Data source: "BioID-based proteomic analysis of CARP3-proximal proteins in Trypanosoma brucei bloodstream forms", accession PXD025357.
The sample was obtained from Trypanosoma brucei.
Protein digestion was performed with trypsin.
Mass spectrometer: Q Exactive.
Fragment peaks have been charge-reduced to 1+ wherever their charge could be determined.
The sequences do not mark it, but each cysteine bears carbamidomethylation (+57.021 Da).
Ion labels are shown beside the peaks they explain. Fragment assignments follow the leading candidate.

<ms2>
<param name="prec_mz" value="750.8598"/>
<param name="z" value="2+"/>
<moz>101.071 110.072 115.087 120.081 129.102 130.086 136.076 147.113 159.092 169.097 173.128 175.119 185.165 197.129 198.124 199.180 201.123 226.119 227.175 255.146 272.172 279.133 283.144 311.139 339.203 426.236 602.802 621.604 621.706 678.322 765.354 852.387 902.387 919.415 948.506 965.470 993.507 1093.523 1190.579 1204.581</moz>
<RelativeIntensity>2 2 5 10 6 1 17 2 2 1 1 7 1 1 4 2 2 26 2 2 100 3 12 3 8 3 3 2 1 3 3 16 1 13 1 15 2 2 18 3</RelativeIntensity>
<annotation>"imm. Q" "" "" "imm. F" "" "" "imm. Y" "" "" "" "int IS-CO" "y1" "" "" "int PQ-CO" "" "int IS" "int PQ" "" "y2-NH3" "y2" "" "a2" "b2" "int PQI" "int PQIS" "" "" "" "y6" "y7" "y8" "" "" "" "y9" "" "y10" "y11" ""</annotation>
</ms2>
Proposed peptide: YFPQISSGFSDPR
Chance of being right: 99%
Calculated mass: 1499.7045 Da | Source protein: Spermidine synthase, putative (Tb09.v1.0380, Q38EH6) | Protein positions: 130-142 | Stretches of unproven order: Y1-F2, G8-D11